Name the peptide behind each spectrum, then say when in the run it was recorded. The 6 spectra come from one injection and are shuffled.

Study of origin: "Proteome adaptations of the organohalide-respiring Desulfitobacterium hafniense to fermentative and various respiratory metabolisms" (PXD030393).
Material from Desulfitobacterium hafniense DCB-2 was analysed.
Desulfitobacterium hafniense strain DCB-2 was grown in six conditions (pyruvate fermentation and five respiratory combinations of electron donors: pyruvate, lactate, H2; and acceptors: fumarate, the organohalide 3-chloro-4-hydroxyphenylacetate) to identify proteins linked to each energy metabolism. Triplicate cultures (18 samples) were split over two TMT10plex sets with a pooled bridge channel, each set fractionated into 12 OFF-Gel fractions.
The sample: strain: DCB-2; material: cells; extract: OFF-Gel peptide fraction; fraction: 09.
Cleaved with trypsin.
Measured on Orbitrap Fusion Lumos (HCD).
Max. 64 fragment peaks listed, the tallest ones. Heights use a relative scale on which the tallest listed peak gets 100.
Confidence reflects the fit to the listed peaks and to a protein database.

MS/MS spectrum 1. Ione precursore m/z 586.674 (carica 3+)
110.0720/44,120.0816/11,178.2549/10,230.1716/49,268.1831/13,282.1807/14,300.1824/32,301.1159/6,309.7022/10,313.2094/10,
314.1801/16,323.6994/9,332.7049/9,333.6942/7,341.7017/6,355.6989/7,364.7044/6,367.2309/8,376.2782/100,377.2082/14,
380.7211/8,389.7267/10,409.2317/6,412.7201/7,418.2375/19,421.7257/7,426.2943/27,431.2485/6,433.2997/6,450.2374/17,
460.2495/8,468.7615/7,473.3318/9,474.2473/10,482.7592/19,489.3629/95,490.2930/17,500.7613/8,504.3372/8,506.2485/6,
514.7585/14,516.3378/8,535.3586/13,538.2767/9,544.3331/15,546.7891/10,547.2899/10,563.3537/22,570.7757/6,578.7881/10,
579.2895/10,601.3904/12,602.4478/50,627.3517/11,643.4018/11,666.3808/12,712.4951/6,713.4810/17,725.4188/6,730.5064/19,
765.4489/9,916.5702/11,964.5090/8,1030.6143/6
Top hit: (tmt)-M(ox)LHTNGEQLLK(tmt) (0.99)
Fragment assignments: 110.0720 = imm(H), 230.1716 = cleaved tag, 301.1159 = int NGE, 314.1801 = b3++, 355.6989 = b4-H2O++, 364.7044 = b4++, 376.2782 = y1, 377.2082 = b1, 412.7201 = b5-H2O++, 421.7257 = b5++, 426.2943 = b2-CH4SO, 450.2374 = b6++, 489.3629 = y2, 490.2930 = b2, 506.2485 = b7-NH3++, 514.7585 = b7++, 563.3537 = b3-CH4SO, 578.7881 = b8++, 579.2895 = b8++ isotope, 602.4478 = y3, 627.3517 = b3, 712.4951 = y4-H2O, 713.4810 = y4-NH3, 730.5064 = y4, 916.5702 = y6, 964.5090 = b7-CH4SO, 1030.6143 = y7
Retention time: 71.2 min

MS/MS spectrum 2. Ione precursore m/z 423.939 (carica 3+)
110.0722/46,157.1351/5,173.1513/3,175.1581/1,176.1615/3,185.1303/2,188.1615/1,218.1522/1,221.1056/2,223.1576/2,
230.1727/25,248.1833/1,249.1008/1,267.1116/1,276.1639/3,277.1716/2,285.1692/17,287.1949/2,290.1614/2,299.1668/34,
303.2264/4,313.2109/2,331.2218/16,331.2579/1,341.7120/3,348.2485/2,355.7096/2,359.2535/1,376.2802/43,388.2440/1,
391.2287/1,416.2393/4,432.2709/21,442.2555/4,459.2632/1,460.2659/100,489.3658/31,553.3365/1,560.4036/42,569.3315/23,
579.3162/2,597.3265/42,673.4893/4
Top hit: (tmt)-TEHIALK(tmt) (0.99)
Fragment assignments: 110.0722 = imm(H), 157.1351 = int IA-CO, 185.1303 = int IA, 230.1727 = cleaved tag, 249.1008 = int EH-H2O, 267.1116 = int EH, 290.1614 = b3-H2O++, 299.1668 = b3++, 303.2264 = a1, 331.2218 = b1, 355.7096 = b4++, 359.2535 = y1-NH3, 376.2802 = y1, 391.2287 = b5++, 432.2709 = a2, 442.2555 = b2-H2O, 460.2659 = b2, 489.3658 = y2, 560.4036 = y3, 569.3315 = a3, 579.3162 = b3-H2O, 597.3265 = b3, 673.4893 = y4
Retention time: 65.2 min

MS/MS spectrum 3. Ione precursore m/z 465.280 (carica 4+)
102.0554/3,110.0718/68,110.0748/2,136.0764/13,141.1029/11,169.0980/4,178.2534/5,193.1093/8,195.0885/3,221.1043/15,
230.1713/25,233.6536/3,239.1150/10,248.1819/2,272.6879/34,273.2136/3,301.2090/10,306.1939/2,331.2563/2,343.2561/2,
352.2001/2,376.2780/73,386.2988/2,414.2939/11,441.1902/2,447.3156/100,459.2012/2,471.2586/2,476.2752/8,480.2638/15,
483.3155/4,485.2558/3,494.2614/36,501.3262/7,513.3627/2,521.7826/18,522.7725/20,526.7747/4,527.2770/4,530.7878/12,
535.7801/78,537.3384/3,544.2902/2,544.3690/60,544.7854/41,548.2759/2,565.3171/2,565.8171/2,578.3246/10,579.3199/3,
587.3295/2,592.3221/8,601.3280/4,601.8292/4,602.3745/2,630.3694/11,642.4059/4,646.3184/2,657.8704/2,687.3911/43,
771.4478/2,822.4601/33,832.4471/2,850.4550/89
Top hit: (tmt)-AISEGYHTLIPAK(tmt) (0.99)
Fragment assignments: 102.0554 = imm(E), 110.0718 = imm(H), 136.0764 = imm(Y), 141.1029 = int PA-CO, 169.0980 = int PA, 221.1043 = int HT-H2O, 230.1713 = cleaved tag, 239.1150 = int HT, 272.6879 = y3++, 273.2136 = a1, 301.2090 = b1, 352.2001 = int HTL, 376.2780 = y1, 386.2988 = a2, 414.2939 = b2, 447.3156 = y2, 459.2012 = int GYHT, 483.3155 = b3-H2O, 485.2558 = b7-H2O++, 494.2614 = b7++, 501.3262 = b3, 535.7801 = b8-H2O++, 544.3690 = y3, 544.7854 = b8++, 592.3221 = b9-H2O++, 601.3280 = b9++, 601.8292 = b9++ isotope, 602.3745 = a4, 630.3694 = b4, 657.8704 = b10++, 687.3911 = b5, 822.4601 = a6, 832.4471 = b6-H2O, 850.4550 = b6
Retention time: 83.5 min

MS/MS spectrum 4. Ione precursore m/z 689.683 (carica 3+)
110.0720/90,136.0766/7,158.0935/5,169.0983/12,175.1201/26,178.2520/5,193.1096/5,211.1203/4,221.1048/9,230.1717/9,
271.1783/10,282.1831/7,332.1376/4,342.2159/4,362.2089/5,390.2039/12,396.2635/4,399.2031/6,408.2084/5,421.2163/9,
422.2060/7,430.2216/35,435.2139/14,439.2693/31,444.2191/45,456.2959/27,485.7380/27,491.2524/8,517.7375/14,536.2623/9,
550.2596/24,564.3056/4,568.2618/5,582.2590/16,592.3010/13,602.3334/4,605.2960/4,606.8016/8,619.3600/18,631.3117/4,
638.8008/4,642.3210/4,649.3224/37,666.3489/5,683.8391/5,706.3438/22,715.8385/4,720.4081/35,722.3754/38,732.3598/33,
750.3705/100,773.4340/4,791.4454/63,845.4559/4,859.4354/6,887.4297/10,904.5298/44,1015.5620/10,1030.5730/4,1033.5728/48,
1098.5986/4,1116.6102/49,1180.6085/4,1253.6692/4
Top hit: (tmt)-C(cam)TTGTHM(ox)ELATYPALR (0.99)
Fragment assignments: 110.0720 = imm(H), 136.0766 = imm(Y), 158.0935 = y1-NH3, 169.0983 = int PA, 175.1201 = y1, 230.1717 = cleaved tag, 271.1783 = y2-NH3, 282.1831 = int PAL, 342.2159 = y3-NH3, 362.2089 = a1, 390.2039 = b1, 435.2139 = b6-H2O++, 439.2693 = y4-NH3, 444.2191 = b6++, 456.2959 = y4, 491.2524 = b2, 517.7375 = b7++, 564.3056 = a3, 582.2590 = b8++, 592.3010 = b3, 602.3334 = y5-NH3, 619.3600 = y5, 631.3117 = b4-H2O, 638.8008 = b9++, 649.3224 = b4, 715.8385 = b11-H2O++, 720.4081 = y6, 722.3754 = a5, 732.3598 = b5-H2O, 750.3705 = b5, 773.4340 = y7-H2O, 791.4454 = y7, 859.4354 = a6, 887.4297 = b6, 904.5298 = y8, 1015.5620 = y9-H2O, 1033.5728 = y9, 1116.6102 = y10-CH4SO, 1180.6085 = y10, 1253.6692 = y11-CH4SO
Retention time: 69.5 min

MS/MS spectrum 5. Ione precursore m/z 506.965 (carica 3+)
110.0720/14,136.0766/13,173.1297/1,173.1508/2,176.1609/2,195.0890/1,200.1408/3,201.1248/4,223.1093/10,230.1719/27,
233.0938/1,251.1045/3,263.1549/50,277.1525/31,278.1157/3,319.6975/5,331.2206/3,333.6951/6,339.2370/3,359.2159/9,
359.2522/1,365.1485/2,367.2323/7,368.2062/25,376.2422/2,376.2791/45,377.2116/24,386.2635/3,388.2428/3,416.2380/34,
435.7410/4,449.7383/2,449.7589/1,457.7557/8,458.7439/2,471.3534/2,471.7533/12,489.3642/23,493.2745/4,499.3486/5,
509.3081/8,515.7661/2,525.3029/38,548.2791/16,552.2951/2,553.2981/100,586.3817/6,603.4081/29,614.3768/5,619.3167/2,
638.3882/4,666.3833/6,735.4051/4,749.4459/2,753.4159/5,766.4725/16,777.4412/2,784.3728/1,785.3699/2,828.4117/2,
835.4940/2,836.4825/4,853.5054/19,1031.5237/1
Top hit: (tmt)-EGHISYNIK(tmt) (0.99)
Fragment assignments: 110.0720 = imm(H), 136.0766 = imm(Y), 173.1297 = int IS-CO, 195.0890 = int GH, 201.1248 = int IS, 223.1093 = int SY-CO, 230.1719 = cleaved tag, 233.0938 = int SY-H2O, 251.1045 = int SY, 277.1525 = b3++, 278.1157 = int YN, 331.2206 = a1, 333.6951 = b4++, 359.2159 = b1, 359.2522 = y1-NH3, 365.1485 = int SYN, 368.2062 = b5-H2O++, 376.2791 = y1, 377.2116 = b5++, 388.2428 = a2, 416.2380 = b2, 449.7383 = b6-H2O++, 458.7439 = b6++, 471.3534 = y2-H2O, 489.3642 = y2, 515.7661 = b7++, 525.3029 = a3, 553.2981 = b3, 586.3817 = y3-NH3, 603.4081 = y3, 638.3882 = a4, 666.3833 = b4, 735.4051 = b5-H2O, 749.4459 = y4-NH3, 753.4159 = b5, 766.4725 = y4, 835.4940 = y5-H2O, 836.4825 = y5-NH3, 853.5054 = y5
Retention time: 66.9 min

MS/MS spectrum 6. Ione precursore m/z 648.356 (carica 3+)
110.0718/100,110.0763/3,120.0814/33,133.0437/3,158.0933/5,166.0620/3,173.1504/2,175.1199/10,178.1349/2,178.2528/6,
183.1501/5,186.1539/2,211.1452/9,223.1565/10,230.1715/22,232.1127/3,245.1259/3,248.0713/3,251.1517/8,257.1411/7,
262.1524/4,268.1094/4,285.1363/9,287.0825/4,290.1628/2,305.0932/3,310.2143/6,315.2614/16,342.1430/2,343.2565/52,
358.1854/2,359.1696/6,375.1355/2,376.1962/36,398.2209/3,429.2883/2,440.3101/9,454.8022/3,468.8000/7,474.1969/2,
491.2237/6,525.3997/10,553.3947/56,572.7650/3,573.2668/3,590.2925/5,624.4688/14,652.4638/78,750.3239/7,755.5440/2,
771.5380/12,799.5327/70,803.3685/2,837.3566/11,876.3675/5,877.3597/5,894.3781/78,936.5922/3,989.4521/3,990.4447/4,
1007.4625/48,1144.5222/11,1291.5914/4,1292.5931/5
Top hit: (tmt)-LPLVFHLGSC(cam)VDNSR (0.99)
Fragment assignments: 110.0718 = imm(H), 120.0814 = imm(F), 133.0437 = imm(C(cam)), 158.0933 = y1-NH3, 175.1199 = y1, 183.1501 = int PL-CO, 211.1452 = int PL, 223.1565 = int HL-CO, 230.1715 = cleaved tag, 245.1259 = y2-NH3, 248.0713 = int SC(cam), 251.1517 = int HL, 257.1411 = int FH-CO, 262.1524 = y2, 285.1363 = int FH, 287.0825 = int GSC(cam)-H2O, 305.0932 = int GSC(cam), 310.2143 = int PLV, 315.2614 = a1, 343.2565 = b1, 358.1854 = y3-H2O, 359.1696 = y3-NH3, 375.1355 = int C(cam)VD, 376.1962 = y3, 398.2209 = int FHL, 440.3101 = b2, 468.8000 = b6++, 474.1969 = y4-NH3, 491.2237 = y4, 525.3997 = a3, 553.3947 = b3, 572.7650 = y10++, 573.2668 = y5-NH3, 590.2925 = y5, 624.4688 = a4, 652.4638 = b4, 750.3239 = y6, 771.5380 = a5, 799.5327 = b5, 837.3566 = y7, 876.3675 = y8-H2O, 877.3597 = y8-NH3, 894.3781 = y8, 936.5922 = b6, 989.4521 = y9-H2O, 990.4447 = y9-NH3, 1007.4625 = y9, 1144.5222 = y10, 1291.5914 = y11, 1292.5931 = y11 isotope
Retention time: 103.0 min